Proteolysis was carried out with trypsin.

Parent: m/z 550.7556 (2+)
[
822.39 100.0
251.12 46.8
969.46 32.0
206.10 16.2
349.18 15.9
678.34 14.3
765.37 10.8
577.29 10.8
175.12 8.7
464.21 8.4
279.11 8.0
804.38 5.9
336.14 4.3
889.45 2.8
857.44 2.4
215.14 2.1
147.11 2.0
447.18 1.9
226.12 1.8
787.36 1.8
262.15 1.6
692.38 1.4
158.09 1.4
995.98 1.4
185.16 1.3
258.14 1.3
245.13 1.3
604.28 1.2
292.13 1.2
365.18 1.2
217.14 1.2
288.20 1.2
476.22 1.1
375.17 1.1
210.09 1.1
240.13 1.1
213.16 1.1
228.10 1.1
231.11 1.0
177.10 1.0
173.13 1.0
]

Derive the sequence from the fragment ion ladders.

The 2+ precursor at m/z 550.7556 corresponds to a neutral mass of 1099.497 Da.

y ladder (C-terminus first), start = water + proton (19.018):
y1 175.12: +156.10 = R
y2 262.15: +87.03 = S
y3 349.18: +87.03 = S
y4 464.21: +115.03 = D
y5 577.29: +113.08 = L/I
y6 678.34: +101.05 = T
y7 765.37: +87.03 = S
y8 822.39: +57.02 = G
y9 969.46: +147.07 = F
Last y ion to MH+: 131.04 = M

b series (read from the N-terminus; start 1.007, a proton):
b2 279.11: +278.10 = possibly D + Y, or F + M (order not shown)
b3 336.14: +57.03 = G

The matching peptide is MFGSTLDSSR; 1099.497 Da is its calculated mass. These steps cannot tell L from I.

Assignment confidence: almost certain
Marked peaks: 158.09: y1-17 | 175.12: y1 | 215.14: internal TL | 245.13: y2-17 | 251.12: a2 | 262.15: y2 | 279.11: b2 | 292.13: internal FGS | 336.14: b3 | 349.18: y3 | 447.18: y4-17 | 464.21: y4 | 577.29: y5 | 678.34: y6 | 765.37: y7 | 804.38: y8-18 | 822.39: y8 | 969.46: y9